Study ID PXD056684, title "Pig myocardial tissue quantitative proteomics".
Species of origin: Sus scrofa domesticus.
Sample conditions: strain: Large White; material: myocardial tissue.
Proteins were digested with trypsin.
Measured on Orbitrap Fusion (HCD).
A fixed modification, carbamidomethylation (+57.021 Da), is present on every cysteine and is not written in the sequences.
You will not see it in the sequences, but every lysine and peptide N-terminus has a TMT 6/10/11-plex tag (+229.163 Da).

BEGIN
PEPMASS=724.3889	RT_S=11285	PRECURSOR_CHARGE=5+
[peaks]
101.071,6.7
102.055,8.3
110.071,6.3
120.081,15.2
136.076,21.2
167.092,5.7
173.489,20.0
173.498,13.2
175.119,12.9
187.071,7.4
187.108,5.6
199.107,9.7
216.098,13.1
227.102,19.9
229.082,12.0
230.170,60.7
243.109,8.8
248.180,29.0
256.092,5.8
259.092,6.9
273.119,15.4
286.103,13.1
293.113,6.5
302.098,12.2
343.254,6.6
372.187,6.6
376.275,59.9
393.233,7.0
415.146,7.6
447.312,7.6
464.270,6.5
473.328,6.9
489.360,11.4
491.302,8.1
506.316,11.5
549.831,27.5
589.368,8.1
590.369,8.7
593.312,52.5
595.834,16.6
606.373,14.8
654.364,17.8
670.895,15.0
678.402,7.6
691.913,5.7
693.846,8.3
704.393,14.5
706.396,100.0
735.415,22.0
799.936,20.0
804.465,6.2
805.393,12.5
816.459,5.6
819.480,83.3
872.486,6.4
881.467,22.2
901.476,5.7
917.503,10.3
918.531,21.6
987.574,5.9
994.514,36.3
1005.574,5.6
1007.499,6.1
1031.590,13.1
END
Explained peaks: Q immonium 101.071 | E immonium 102.055 | Y immonium 136.076 | internal VS 187.108 | internal PE-CO 199.107 | internal SQ 216.098 | internal PE 227.102 | intact tag 230.170 | internal NQ 243.109 | internal EE 259.092 | internal SQG 273.119 | internal EY 293.113 | internal VSQG 372.187 | y1 376.275 | b1 393.233 | b2 464.270 | y2 491.302 | y4++ 506.316 | y5++ 549.831 | b3 593.312 | y6++ 606.373 | y3 654.364 | y7++ 670.895 | a4 678.402 | b4 706.396 | y8++ 735.415 | y9++ 799.936 | b5 819.480 | y10++ 881.467 | b7-H2O 987.574 | y12++ 994.514 | b7 1005.574
Suggested sequence: YAELLVSQGVVNQPEYEEEISKYDK [99%]
Elemental formula: C155[13C]12H260N33[15N]3O52
Monoisotopic mass: 3616.9121 Da
Cleavages seen: 17 of 24
Precursor neutral mass: 3616.908 Da
Order not fixed by the main ion series: V6-S7, Q8-Q13, P14-E15